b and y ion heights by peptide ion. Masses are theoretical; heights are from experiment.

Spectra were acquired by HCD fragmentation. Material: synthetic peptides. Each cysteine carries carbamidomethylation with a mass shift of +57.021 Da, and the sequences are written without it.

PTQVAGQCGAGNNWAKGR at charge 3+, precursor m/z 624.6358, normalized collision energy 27
mz:175.119 ab:14.0 y1+
mz:199.108 ab:26.3 b2+
mz:232.140 ab:15.8 y2+
mz:327.166 ab:29.8 b3+
mz:426.235 ab:17.5 b4+
mz:431.272 ab:12.3 y4+
mz:497.272 ab:15.8 b5+
mz:595.778 ab:19.3 y11++
mz:659.807 ab:10.5 y12++
mz:682.352 ab:10.5 b7+
mz:688.318 ab:70.2 y13++
mz:723.836 ab:100.0 y14++
mz:773.371 ab:70.2 y15++
mz:837.400 ab:68.4 y16++
mz:887.924 ab:56.2 y17++
mz:902.459 ab:7.0 y8+
mz:1030.518 ab:10.5 y10+

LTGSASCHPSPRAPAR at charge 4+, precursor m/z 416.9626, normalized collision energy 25
mz:175.119 ab:1.0 y1+
mz:215.139 ab:12.0 b2+
mz:246.156 ab:7.0 y2+
mz:377.720 ab:2.0 y7++
mz:383.530 ab:2.0 y10+++
mz:412.540 ab:6.0 y11+++
mz:426.246 ab:31.0 y8++
mz:436.219 ab:14.0 y12+++
mz:465.230 ab:20.0 y13+++
mz:484.237 ab:100.0 y14+++
mz:494.775 ab:13.0 y9++
mz:517.920 ab:61.0 y15+++
mz:574.791 ab:16.0 y10++
mz:618.307 ab:25.0 y11++
mz:653.825 ab:16.0 y12++
mz:697.341 ab:10.0 y13++
mz:725.852 ab:2.0 y14++

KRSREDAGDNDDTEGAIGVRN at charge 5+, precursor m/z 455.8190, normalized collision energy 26
mz:133.061 ab:4.0 y1+
mz:194.619 ab:1.0 y3++
mz:223.130 ab:4.0 y4++
mz:279.672 ab:9.0 y5++
mz:289.162 ab:9.0 y2+
mz:339.169 ab:2.0 b9+++
mz:377.183 ab:3.0 b10+++
mz:386.707 ab:5.0 b6++
mz:388.230 ab:10.0 y3+
mz:415.525 ab:7.0 b11+++
mz:445.252 ab:100.0 y4+
mz:450.736 ab:5.0 b8++
mz:453.868 ab:5.0 b12+++
mz:458.746 ab:1.0 y9++
mz:487.550 ab:6.0 b13+++
mz:508.249 ab:24.0 b9++
mz:516.259 ab:1.0 y10++
mz:530.564 ab:4.0 b14+++
mz:549.572 ab:8.0 b15+++
mz:558.336 ab:18.0 y5+
mz:565.271 ab:24.0 b10++
mz:622.784 ab:14.0 b11++
mz:629.373 ab:2.0 y6+
mz:680.298 ab:14.0 b12++
mz:686.394 ab:13.0 y7+
mz:730.822 ab:7.0 b13++
mz:795.343 ab:2.0 b14++
mz:823.854 ab:28.0 b15++
mz:859.372 ab:4.0 b16++

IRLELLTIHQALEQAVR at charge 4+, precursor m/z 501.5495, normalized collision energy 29
mz:175.119 ab:14.0 y1+
mz:237.145 ab:3.0 y4++
mz:256.663 ab:2.0 b4++
mz:274.187 ab:14.0 y2+
mz:301.666 ab:1.0 y5++
mz:313.205 ab:1.0 b5++
mz:345.224 ab:41.0 y3+
mz:369.747 ab:2.0 b6++
mz:406.584 ab:1.0 b10+++
mz:420.271 ab:3.0 b7++
mz:473.283 ab:47.0 y4+
mz:512.319 ab:23.0 b4+
mz:526.286 ab:17.0 y9++
mz:545.343 ab:7.0 b9++
mz:582.828 ab:5.0 y10++
mz:602.326 ab:26.0 y5+
mz:609.372 ab:37.0 b10++
mz:625.403 ab:44.0 b5+
mz:633.352 ab:29.0 y11++
mz:644.890 ab:100.0 b11++
mz:689.894 ab:9.0 y12++
mz:701.432 ab:35.0 b12++
mz:715.410 ab:4.0 y6+
mz:738.487 ab:7.0 b6+
mz:746.436 ab:2.0 y13++
mz:765.954 ab:32.0 b13++
mz:786.447 ab:5.0 y7+
mz:829.983 ab:4.0 b14++
mz:839.535 ab:3.0 b7+
mz:914.505 ab:6.0 y8+
mz:952.619 ab:5.0 b8+
mz:1051.564 ab:2.0 y9+
mz:1089.678 ab:2.0 b9+

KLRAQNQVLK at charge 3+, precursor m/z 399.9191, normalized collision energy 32
mz:147.113 ab:100.0 y1+
mz:235.166 ab:5.2 b4++
mz:242.186 ab:9.1 b2+
mz:260.197 ab:46.8 y2+
mz:299.195 ab:5.2 b5++
mz:301.187 ab:5.2 y5++
mz:356.217 ab:84.4 b6++
mz:359.265 ab:11.7 y3+
mz:398.287 ab:3.9 b3+
mz:420.246 ab:53.2 b7++
mz:469.780 ab:10.4 b8++
mz:478.785 ab:14.3 y8++
mz:535.327 ab:92.2 y9++
mz:597.383 ab:10.4 b5+
mz:601.367 ab:6.5 y5+
mz:800.462 ab:2.6 y7+
mz:839.485 ab:16.9 b7+
mz:938.553 ab:7.8 b8+

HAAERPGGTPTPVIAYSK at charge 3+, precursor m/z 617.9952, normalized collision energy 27
mz:209.103 ab:33.3 b2+
mz:234.145 ab:33.3 y2+
mz:636.328 ab:50.0 b13++
mz:644.351 ab:16.7 y13++
mz:692.870 ab:50.0 b14++
mz:728.389 ab:66.7 b15++
mz:822.441 ab:83.3 y16++
mz:857.960 ab:100.0 y17++

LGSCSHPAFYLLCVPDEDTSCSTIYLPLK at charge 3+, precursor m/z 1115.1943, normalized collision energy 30
mz:147.113 ab:14.0 y1+
mz:171.113 ab:1.0 b2+
mz:260.197 ab:8.0 y2+
mz:357.250 ab:100.0 y3+
mz:470.334 ab:30.0 y4+
mz:560.748 ab:44.0 b10++
mz:617.290 ab:42.0 b11++
mz:633.397 ab:31.0 y5+
mz:642.266 ab:25.0 b6+
mz:673.832 ab:12.0 b12++
mz:739.319 ab:3.0 b7+
mz:746.481 ab:8.0 y6+
mz:753.847 ab:7.0 b13++
mz:810.356 ab:13.0 b8+
mz:847.529 ab:7.0 y7+
mz:869.914 ab:43.0 y15++
mz:919.448 ab:10.0 y16++
mz:934.561 ab:14.0 y8+
mz:957.425 ab:27.0 b9+
mz:1094.591 ab:18.0 y9+
mz:1120.488 ab:67.0 b10+
mz:1181.623 ab:21.0 y10+
mz:1233.572 ab:65.0 b11+
mz:1282.671 ab:15.0 y11+
mz:1346.656 ab:45.0 b12+
mz:1397.698 ab:16.0 y12+
mz:1506.687 ab:23.0 b13+
mz:1526.741 ab:11.0 y13+
mz:1605.755 ab:22.0 b14+
mz:1738.820 ab:45.0 y15+

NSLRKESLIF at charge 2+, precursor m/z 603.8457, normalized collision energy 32
mz:166.086 ab:45.5 y1+
mz:202.082 ab:22.2 b2+
mz:279.170 ab:35.4 y2+
mz:315.166 ab:7.1 b3+
mz:364.706 ab:6.1 b6++
mz:408.222 ab:13.1 b7++
mz:446.766 ab:7.1 y7++
mz:464.764 ab:45.5 b8++
mz:471.267 ab:9.1 b4+
mz:521.306 ab:35.4 b9++
mz:599.362 ab:9.1 b5+
mz:728.405 ab:27.3 b6+
mz:815.437 ab:27.3 b7+
mz:928.521 ab:100.0 b8+
mz:1005.609 ab:4.0 y8+
mz:1041.605 ab:12.1 b9+

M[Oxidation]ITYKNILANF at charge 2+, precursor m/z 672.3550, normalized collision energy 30
mz:166.086 ab:39.0 y1+
mz:261.127 ab:74.0 b2+
mz:280.129 ab:100.0 y2+
mz:351.166 ab:25.0 y3+
mz:362.174 ab:35.0 b3+
mz:384.191 ab:3.0 b6++
mz:440.733 ab:26.0 b7++
mz:464.250 ab:6.0 y4+
mz:491.771 ab:2.0 y8++
mz:497.276 ab:17.0 b8++
mz:525.238 ab:8.0 b4+
mz:532.794 ab:17.0 b9++
mz:589.816 ab:4.0 b10++
mz:653.333 ab:19.0 b5+
mz:691.377 ab:4.0 y6+
mz:767.376 ab:34.0 b6+
mz:819.472 ab:9.0 y7+
mz:880.460 ab:81.0 b7+
mz:982.536 ab:13.0 y8+
mz:993.544 ab:33.0 b8+
mz:1064.581 ab:32.0 b9+
mz:1083.583 ab:31.0 y9+
mz:1178.624 ab:5.0 b10+
mz:1196.667 ab:4.0 y10+